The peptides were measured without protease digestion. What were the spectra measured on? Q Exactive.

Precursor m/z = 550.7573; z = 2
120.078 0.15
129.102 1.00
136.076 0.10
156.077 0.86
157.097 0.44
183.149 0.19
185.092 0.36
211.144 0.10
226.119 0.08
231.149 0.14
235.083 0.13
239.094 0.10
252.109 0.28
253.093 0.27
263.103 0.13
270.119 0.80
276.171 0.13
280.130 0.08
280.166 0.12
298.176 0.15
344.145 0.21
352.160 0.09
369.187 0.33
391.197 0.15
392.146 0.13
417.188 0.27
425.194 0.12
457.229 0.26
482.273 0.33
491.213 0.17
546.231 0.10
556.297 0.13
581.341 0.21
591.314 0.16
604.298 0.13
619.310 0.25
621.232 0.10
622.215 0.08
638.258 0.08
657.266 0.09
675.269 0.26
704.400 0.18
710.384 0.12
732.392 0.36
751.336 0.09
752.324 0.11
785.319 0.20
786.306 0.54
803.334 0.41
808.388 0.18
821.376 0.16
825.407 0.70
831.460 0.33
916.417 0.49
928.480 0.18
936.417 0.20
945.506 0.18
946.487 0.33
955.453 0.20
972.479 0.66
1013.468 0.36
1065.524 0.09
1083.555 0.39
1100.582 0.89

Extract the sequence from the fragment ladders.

With a charge of 2+, the precursor at m/z 550.7573 amounts to 1099.500 Da as a neutral molecule.

y ladder as read from the C-terminus, with water plus a proton (19.018) as the base:
y2 280.130: +261.112 = a gap consistent with F + N
y3 417.188: +137.058 = H
y4 546.231: +129.043 = E
y5 675.269: +129.038 = E
y6 803.334: +128.065 = Q
y7 916.417: +113.083 = L/I
y8 1013.468: +97.051 = P
Beyond the last y ion, up to the whole peptide (MH+): 87.04 = S

We read the b series from the N-terminus, starting from a proton (1.007):
b2 185.092: +184.085 = a gap consistent with P + S
b3 298.176: +113.084 = L/I
b ion 821.376: +523.200 = unidentified residues
Delta (MH+ - H2O - last b): 261.12 = a gap consistent with F + N

That gives SPLQEEH[261.112 Da]; these steps do not settle the rest. I and L are not distinguished.

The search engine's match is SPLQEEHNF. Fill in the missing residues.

261.112: NF, 261.111 by calculation
Calculated mass 1099.493 Da; observed 1099.500 Da.

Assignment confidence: 99%
Ion assignments: 280.13 [y2], 417.19 [y3], 546.23 [y4], 675.27 [y5], 803.33 [y6], 916.42 [y7], 1013.47 [y8], 185.09 [b2], 298.18 [b3], 821.38 [b7], 263.10 [y2-NH3], 657.27 [y5-H2O], 785.32 [y6-H2O], 786.31 [y6-NH3], 280.17 [b3-H2O], 157.10 [a2]